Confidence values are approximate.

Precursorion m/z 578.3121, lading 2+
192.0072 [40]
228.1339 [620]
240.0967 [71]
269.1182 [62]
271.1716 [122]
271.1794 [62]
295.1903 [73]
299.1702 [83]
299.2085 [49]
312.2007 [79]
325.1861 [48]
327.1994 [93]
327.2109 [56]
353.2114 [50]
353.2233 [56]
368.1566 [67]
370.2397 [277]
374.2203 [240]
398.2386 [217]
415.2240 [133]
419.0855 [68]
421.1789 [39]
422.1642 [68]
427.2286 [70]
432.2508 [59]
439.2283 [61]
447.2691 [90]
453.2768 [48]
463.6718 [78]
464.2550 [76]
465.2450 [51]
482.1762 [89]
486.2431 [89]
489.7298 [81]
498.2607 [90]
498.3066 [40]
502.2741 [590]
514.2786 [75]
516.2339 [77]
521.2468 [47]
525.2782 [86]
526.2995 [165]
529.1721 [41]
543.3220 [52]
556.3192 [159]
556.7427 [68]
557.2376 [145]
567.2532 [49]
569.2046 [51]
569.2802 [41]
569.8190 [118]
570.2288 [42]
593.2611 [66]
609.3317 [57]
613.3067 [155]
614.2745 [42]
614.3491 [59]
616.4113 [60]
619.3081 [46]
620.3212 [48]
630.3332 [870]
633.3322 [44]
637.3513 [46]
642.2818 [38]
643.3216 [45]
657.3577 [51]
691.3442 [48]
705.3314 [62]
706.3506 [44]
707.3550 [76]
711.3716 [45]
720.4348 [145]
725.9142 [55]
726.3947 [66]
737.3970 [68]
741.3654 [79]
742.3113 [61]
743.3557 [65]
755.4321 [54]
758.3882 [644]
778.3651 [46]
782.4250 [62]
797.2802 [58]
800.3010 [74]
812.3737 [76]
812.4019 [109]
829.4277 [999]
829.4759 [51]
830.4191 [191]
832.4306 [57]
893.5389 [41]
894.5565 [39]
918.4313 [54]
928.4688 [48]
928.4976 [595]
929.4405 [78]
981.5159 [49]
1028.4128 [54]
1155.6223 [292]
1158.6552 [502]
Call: GAVVAQQQAQR
Certainty: 99%
Formula: C47H82N18O16 | Mass error: -5.2 ppm | Backbone bonds with an ion: 8 of 10 | Cleavage: one end was not made by the enzyme
Explained peaks: 228.1339 = b3, 299.1702 = int. VAQ, 299.2085 = a4, 327.1994 = b4, 374.2203 = y3, 398.2386 = b5, 415.2240 = y7 2+, 427.2286 = int. VAQQ, 498.3066 = a6, 502.2741 = y4, 514.2786 = y9 2+, 526.2995 = b6, 613.3067 = y5-NH3, 630.3332 = y5, 741.3654 = y6-NH3, 758.3882 = y6, 782.4250 = b8, 812.4019 = y7-NH3, 829.4277 = y7, 928.4976 = y8, 981.5159 = b10, 1155.6223 = precursor

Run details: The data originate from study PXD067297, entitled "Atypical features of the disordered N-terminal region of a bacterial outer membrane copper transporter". Species: Caulobacter vibrioides NA1000. Sample details: strain: NA1000; medium: PYE. The protein sample was treated with trypsin for digestion. The instrument was timsTOF Pro.